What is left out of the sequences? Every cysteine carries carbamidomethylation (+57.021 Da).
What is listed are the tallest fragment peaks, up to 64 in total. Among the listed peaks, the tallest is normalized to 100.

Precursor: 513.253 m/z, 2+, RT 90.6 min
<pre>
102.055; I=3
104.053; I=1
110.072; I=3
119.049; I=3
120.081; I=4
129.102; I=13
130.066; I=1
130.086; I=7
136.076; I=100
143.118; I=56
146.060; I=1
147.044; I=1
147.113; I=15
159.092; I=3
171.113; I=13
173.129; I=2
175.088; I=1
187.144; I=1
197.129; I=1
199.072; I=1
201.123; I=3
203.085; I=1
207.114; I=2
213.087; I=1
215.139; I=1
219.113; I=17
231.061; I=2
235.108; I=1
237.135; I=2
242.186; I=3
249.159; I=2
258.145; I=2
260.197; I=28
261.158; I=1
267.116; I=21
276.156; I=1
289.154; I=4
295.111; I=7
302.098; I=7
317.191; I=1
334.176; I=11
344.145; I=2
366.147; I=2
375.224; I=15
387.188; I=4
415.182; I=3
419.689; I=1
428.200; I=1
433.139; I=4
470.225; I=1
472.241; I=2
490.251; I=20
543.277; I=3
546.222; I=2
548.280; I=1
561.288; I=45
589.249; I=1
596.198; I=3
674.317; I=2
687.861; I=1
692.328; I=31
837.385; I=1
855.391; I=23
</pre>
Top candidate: GLYMAN[Deamidated]DLK
Match confidence: firm, 99%
PTMs: deamidation on N6
Calculated mass: 1024.4899 Da
Matched intensity: 85%
Bond coverage: 7 of 8
Protein's organism: Homo sapiens
Peak labels:
Imm-M 104.05
y1-H2O 129.10
y1-NH3 130.09
Imm-Y 136.08
a2 143.12
y1 147.11
b2 171.11
int(MA-CO) 175.09
int(MA) 203.09
int(N[Deamidated]D) 231.06
y2-H2O 242.19
y2 260.20
int(YM-CO) 267.12
int(YM) 295.11
int(AN[Deamidated]D) 302.10
b3 334.18
int(N[Deamidated]DL) 344.15
int(YMA) 366.15
y3 375.22
int(AN[Deamidated]DL) 415.18
y7-NH3^2 419.69
y7^2 428.20
int(MAN[Deamidated]D) 433.14
y4-H2O 472.24
y4 490.25
y5-H2O 543.28
y5 561.29
y6-H2O 674.32
y6 692.33
y7-H2O 837.39
y7 855.39

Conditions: The sample derives from Homo sapiens. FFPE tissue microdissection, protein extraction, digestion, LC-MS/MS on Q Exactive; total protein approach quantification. Recorded for this sample: material: colorectal tissue, microdissected cells (FFPE); clinical group: adenoma. Protein cleavage by trypsin. Peptides were fragmented with HCD.